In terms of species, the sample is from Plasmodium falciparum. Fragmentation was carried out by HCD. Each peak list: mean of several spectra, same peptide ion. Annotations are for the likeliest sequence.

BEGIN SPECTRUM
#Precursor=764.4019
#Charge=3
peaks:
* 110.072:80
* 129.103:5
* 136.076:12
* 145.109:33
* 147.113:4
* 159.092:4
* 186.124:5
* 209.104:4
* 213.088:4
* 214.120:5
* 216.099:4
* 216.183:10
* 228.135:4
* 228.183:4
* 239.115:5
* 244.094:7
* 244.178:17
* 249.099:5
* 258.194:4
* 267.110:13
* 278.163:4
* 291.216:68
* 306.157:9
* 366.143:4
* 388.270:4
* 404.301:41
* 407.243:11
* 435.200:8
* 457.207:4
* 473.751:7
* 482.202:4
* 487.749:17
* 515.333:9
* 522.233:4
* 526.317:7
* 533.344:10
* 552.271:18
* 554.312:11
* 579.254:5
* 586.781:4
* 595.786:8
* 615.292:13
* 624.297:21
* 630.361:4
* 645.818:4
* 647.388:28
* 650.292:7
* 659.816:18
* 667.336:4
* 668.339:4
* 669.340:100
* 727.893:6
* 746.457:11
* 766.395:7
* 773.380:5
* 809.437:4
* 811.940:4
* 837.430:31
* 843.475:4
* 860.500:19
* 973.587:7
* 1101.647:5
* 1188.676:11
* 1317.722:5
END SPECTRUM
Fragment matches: 669.340 b4, 110.072 imm(H), 291.216 y1, 404.301 y2, 145.109 whole tag, 837.430 b6, 647.388 y4, 624.297 b10^2, 860.500 y6, 552.271 b8^2, 659.816 b11^2, 244.178 b1, 487.749 b7^2, 615.292 b10-18^2, 267.110 internal HE, 136.076 imm(Y), 554.312 b3, 746.457 y5, 1188.676 y10, 407.243 b2, 533.344 y3, 216.183 a1, 515.333 y3-18, 306.157 internal PAH, 595.786 b9^2, 435.200 internal PAHE, 973.587 y7, 766.395 b5, 526.317 a3, 244.094 internal NE, 727.893 y12^2, 214.120 internal NV, 579.254 internal PAHESG, 239.115 internal HE-28, 1101.647 y9, 249.099 internal HE-18, 1317.722 y11, 773.380 b13^2, 186.124 internal NV-28, 630.361 y4-17, 228.135 internal IN, 457.207 internal NVNE, 809.437 a6, 811.940 y14^2, 213.088 internal DP, 216.099 internal SGA, 522.233 internal PAHES, 843.475 y6-17, 209.104 internal AH, 586.781 b9-18^2
Match: (+144.10)-VYFDPAHESGAINVNEIK(+144.10), probability 99%
PTMs: an iTRAQ 4-plex tag on the N-terminus and an iTRAQ 4-plex tag on K18
Molecular formula: C98[13C]6H159N25[15N]2O31
Cleavages seen: 17 of 17
Source protein: Endoplasmic reticulum-resident calcium binding protein (ERC, Q8IIR7)